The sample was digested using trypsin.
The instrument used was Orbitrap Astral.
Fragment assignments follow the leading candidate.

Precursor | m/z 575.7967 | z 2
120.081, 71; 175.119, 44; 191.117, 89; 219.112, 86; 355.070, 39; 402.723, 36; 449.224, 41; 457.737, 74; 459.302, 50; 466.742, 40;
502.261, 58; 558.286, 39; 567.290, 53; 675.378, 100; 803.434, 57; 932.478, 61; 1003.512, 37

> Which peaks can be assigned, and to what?
175.12 is y1 +R, 459.30 is y4 +GKV, 675.38 is y6 +SE, 803.43 is y7 +Q, 932.48 is y8 +E, 466.74 is y8++, 1003.51 is y9 +A, 502.26 is y9++, 219.11 is b2 +FA, 457.74 is y8-H2O++, 191.12 is a2, 120.08 is imm F

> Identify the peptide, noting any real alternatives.
FAEQSEGKVR
Conf.: near certain

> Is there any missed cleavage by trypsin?
1 (after K8).

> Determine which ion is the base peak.
m/z 675.378 is identified as y6, representing the last 6 residues (SEGKVR), charge 1+.

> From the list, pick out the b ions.
b2.